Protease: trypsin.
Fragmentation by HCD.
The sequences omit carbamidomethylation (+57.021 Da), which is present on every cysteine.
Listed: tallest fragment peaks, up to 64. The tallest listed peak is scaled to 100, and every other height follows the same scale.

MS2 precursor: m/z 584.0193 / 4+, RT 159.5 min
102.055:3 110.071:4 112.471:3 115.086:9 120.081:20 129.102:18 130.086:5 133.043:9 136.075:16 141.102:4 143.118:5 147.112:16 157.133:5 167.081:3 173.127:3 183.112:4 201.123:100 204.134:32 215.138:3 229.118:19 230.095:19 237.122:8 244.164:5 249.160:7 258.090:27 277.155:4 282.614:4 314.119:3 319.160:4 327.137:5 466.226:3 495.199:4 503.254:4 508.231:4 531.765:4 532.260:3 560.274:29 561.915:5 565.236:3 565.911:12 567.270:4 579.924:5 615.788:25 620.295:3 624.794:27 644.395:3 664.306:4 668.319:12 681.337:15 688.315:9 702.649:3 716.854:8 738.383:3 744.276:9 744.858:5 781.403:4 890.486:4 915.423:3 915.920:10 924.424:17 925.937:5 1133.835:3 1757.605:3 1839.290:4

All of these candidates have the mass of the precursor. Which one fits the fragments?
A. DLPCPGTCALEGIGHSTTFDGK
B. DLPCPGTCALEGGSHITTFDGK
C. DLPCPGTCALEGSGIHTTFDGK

The answer is B, DLPCPGTCALEGGSHITTFDGK.

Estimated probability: 99%
Peaks accounted for: immonium E = 102.055; immonium H = 110.071; immonium F = 120.081; y1-H2O = 129.102; y1-NH3 = 130.086; immonium C(cam) = 133.043; y1 = 147.112; a2 = 201.123; y2 = 204.134; IT internal = 215.138; b2 = 229.118; PC-CO internal = 230.095; PC internal = 258.090; y3 = 319.160; y4 = 466.226; y9^2+ = 503.254; y10^2+ = 531.765; y11^2+ = 560.274; b5-H2O = 565.236; y5 = 567.270; y12-H2O^2+ = 615.788; y12^2+ = 624.794; y6 = 668.319; y13^2+ = 681.337; y14^2+ = 716.854; y7 = 781.403; y18-H2O^2+ = 915.423; y18-NH3^2+ = 915.920; y18^2+ = 924.424